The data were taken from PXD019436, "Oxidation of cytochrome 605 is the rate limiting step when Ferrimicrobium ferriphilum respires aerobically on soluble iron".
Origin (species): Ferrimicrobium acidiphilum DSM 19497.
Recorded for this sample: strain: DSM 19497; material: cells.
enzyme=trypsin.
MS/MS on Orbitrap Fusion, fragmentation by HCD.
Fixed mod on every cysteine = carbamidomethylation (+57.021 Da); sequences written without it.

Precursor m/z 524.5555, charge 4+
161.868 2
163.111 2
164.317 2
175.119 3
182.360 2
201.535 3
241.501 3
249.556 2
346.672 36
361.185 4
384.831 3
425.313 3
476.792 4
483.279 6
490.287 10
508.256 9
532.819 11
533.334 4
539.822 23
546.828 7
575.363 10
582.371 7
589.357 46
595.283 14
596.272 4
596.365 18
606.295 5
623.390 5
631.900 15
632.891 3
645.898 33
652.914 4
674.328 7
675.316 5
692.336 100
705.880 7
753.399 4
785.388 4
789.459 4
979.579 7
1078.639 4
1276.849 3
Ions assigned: 175.119 [y1]; 346.672 [y6(2+)]; 361.185 [y3]; 425.313 [int. LIVV]; 490.287 [b9(2+)]; 508.256 [y4]; 539.822 [b10(2+)]; 589.357 [b11(2+)]; 595.283 [y5]; 645.898 [b12(2+)]; 674.328 [y6-18]; 675.316 [y6-17]; 692.336 [y6]; 753.399 [b7]; 1078.639 [b10]
Call: RPENAGKLIVVIIPSFGER
Confidence: 0.99
PTMs: none
Elemental formula: C95H159N27O26
Share of listed intensity explained: 67%
Cleavages seen: 10 of 18
Protein: Cysteine synthase (cysK1, A0A0D8FRU4)
Species: Ferrimicrobium acidiphilum
Stretches of unproven order: R1-K7, G17-E18